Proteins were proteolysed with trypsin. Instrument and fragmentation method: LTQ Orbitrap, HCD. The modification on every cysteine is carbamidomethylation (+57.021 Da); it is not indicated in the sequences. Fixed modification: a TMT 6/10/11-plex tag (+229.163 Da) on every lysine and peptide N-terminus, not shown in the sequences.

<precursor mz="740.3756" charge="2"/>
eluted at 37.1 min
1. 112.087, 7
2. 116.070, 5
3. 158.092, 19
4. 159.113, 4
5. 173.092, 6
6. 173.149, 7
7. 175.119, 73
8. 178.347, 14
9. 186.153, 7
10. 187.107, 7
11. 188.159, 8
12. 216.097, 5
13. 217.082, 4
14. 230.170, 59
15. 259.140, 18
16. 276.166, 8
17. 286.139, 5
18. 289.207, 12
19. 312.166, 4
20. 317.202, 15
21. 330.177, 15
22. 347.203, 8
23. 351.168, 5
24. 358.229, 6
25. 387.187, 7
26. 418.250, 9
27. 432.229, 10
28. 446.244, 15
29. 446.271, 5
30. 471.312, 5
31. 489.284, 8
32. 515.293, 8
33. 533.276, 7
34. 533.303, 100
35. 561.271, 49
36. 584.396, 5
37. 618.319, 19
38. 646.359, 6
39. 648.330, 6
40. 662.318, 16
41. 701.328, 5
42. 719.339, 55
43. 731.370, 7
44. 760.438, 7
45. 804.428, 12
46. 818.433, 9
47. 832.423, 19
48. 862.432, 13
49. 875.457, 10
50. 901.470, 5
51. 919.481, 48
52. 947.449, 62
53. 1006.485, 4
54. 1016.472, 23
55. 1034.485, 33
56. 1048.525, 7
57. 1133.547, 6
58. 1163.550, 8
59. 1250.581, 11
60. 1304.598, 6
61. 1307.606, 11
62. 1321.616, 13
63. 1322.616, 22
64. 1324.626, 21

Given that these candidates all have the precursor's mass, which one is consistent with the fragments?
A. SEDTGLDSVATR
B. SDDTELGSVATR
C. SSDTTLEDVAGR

Chosen: A (SEDTGLDSVATR). Count the b and y ions that match: 18 for A, 12 for B and 3 for C.

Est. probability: 0.99
Assigned peaks:
  112.087 immonium R-NH3
  158.092 y1-NH3+
  159.113 internal SV-CO
  173.092 internal AT
  175.119 y1+
  187.107 internal SV
  217.082 internal DT
  230.170 tag ion
  259.140 y2-NH3+
  276.166 y2+
  286.139 internal GLD
  289.207 a1+
  317.202 b1+
  330.177 y3-NH3+
  347.203 y3+
  387.187 internal DTGL
  418.250 a2+
  446.244 b2+
  446.271 y4+
  515.293 y5-H2O+
  533.276 a3+
  533.303 y5+
  561.271 b3+
  648.330 y6+
  662.318 b4+
  701.328 b5-H2O+
  719.339 b5+
  731.370 parent-H2O++
  804.428 a6+
  818.433 y8+
  832.423 b6+
  901.470 y9-H2O+
  919.481 y9+
  947.449 b7+
  1006.485 a8+
  1016.472 b8-H2O+
  1034.485 b8+
  1133.547 b9+
  1163.550 y11+